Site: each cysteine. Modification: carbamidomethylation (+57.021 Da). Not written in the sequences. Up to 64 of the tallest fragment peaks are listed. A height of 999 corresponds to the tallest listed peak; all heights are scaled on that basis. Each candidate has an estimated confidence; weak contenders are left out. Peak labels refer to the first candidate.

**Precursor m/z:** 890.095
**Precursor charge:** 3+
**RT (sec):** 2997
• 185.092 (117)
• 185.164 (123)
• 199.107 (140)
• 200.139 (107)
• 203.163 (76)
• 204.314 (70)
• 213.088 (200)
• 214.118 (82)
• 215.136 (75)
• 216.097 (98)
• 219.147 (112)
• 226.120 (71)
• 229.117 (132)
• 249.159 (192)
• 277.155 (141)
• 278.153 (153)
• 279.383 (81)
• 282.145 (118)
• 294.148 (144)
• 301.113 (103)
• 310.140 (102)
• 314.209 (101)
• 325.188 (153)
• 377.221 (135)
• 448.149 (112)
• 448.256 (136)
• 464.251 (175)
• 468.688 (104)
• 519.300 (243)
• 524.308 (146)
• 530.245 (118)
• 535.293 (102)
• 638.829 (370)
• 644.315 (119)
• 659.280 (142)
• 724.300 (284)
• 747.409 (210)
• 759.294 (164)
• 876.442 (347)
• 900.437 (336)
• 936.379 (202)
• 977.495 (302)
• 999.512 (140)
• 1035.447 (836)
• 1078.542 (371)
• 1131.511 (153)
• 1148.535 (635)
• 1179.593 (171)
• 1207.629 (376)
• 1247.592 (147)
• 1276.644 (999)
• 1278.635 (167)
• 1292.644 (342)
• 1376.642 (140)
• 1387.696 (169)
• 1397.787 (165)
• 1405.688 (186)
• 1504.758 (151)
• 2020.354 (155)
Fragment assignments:
278.153  y2 +MK
377.221  y3 +V
448.256  y4 +A
519.300  y5 +A
747.409  y7 +EV
876.442  y8 +E
977.495  y9 +T
1078.542  y10 +T
1179.593  y11 +T
1292.644  y12 +P(ox)
277.155  b2 +IY
724.300  b6
936.379  b8 +PD
1035.447  b9 +V
1148.535  b10 +L
1247.592  b11 +V
1376.642  b12 +E
1131.511  b10-NH3
249.159  a2
185.092  int. PD-CO
213.088  int. PD
229.117  int. VE
301.113  int. GEN
448.149  int. GENM(ox)
524.308  int. PDVLV
Top hit: IYGENM(ox)PDVLVEP(ox)TTTEEVAAVMK
Assignment confidence: highly likely
Lower-ranked matches: IYGENM(ox)P(ox)DVLVEPTTTEEVAAVMK, less likely
Modifications: oxidation on M6 and oxidation on P13 | Monoisotopic mass: 2667.2659 Da | Explained intensity: 51% | Cleavages seen: 16 of 23 | Protein match: Putative glycolate oxidase, subunit GlcD (HMP0721_1530, E6MHP5) | Residues: 42-65

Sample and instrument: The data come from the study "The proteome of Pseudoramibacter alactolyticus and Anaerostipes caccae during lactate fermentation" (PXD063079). The study covers Anaerostipes caccae and Pseudoramibacter alactolyticus. Sample conditions: material: cells; time: mid-exponential phase. Digestion: trypsin. Setup: Q Exactive, HCD.